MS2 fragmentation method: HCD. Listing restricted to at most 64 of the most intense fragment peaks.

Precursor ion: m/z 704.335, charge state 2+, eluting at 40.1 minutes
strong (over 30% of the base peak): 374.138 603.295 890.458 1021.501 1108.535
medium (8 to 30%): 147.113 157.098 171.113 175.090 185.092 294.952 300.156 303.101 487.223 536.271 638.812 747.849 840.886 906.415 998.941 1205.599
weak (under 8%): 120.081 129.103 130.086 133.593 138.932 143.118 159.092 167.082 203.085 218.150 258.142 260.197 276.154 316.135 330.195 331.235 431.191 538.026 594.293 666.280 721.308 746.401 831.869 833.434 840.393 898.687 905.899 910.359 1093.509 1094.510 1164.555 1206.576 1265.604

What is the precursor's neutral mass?
Subtract 1.00728 from the m/z and multiply the result by 2: 1406.655 Da.

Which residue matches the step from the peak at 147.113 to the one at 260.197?
It works out to 113.084, which fits leucine or isoleucine (L/I) (residue mass 113.084).

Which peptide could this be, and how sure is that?
MAPSMGSSVNDALK 99%

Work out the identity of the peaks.
147.113 y(1), 260.197 y(2), 331.235 y(3), 746.401 y(7), 833.434 y(8), 890.458 y(9), 1021.501 y(10), 1108.535 y(11), 1205.599 y(12), 603.295 y(12)++, 638.812 y(13)++, 203.085 b(2), 129.103 y(1)-H2O, 130.086 y(1)-NH3, 594.293 y(12)-H2O++, 175.090 a(2), 157.098 internal PS-CO, 167.082 internal PS-H2O, 185.092 internal PS, 300.156 internal DAL, 316.135 internal PSM

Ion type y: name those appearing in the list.
y1, y2, y3, y7, y8, y9, y10, y11, y12 and y13.

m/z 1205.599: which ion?
mz=1205.599; ion=y(12); description=the last 12 residues (PSMGSSVNDALK), charge 1+